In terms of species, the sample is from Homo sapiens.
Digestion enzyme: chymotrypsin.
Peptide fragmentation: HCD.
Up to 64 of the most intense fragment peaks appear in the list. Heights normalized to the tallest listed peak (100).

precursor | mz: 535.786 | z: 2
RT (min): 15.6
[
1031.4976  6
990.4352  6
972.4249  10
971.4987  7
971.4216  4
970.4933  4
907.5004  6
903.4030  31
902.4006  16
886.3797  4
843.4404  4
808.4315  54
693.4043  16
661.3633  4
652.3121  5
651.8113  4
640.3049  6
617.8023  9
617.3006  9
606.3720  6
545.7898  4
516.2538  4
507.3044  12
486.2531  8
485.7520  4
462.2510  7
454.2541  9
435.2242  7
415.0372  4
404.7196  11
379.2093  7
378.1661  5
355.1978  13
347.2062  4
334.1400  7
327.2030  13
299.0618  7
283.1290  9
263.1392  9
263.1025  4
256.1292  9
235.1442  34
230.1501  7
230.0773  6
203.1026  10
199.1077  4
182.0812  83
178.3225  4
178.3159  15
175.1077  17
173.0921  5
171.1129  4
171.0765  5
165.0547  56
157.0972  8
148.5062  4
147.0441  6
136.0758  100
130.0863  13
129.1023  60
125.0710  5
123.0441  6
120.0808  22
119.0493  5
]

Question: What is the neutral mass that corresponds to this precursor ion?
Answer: 1069.557 Da, obtained as 2 × (m/z − 1.00728).

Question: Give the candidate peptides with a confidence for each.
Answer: YVDSVKGRF
Conf.: secure

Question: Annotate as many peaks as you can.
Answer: 120.0808 (F immonium); 136.0758 (Y immonium); 235.1442 (a2+); 263.1392 (b2+); 347.2062 (y6++); 378.1661 (b3+); 379.2093 (y3+); 404.7196 (y7++); 454.2541 (y8++); 507.3044 (y4+); 606.3720 (y5+); 693.4043 (y6+); 808.4315 (y7+); 907.5004 (y8+)

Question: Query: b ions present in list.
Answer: b2 and b3.

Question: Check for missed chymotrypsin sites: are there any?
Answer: The chain stayed uncut after Y1, which makes 1.